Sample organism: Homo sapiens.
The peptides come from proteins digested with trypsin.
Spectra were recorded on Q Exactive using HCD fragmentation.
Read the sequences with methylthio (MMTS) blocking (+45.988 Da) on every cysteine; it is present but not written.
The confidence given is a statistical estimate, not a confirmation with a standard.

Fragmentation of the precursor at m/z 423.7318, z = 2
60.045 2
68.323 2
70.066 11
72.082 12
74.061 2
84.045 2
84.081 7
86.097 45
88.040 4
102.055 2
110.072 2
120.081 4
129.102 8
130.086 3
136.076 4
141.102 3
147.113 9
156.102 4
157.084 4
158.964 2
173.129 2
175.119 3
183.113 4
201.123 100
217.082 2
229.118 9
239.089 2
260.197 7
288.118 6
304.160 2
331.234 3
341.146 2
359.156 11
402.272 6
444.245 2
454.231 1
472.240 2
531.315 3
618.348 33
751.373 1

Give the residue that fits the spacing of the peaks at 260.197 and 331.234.
The observed gap, 71.037, agrees with the residue mass of alanine (A), 71.037.

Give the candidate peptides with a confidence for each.
DISEAALK
Confidence: 0.99
Alternatives: none

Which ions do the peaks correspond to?
201.123 [a2]; 86.097 [imm L/I]; 618.348 [y6]; 359.156 [int(SEAA)]; 229.118 [b2]; 147.113 [y1]; 129.102 [y1-H2O]; 84.081 [imm K-NH3]; 260.197 [y2]; 288.118 [int(SEA)]; 402.272 [y4]; 88.040 [a1]; 130.086 [y1-NH3]; 331.234 [y3]; 531.315 [y5]; 217.082 [int(SE)]; 84.045 [imm E-H2O]; 102.055 [imm E]; 60.045 [imm S]

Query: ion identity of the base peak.
m/z 201.123 is identified as a2, representing the first 2 residues (DI), charge 1+, minus CO.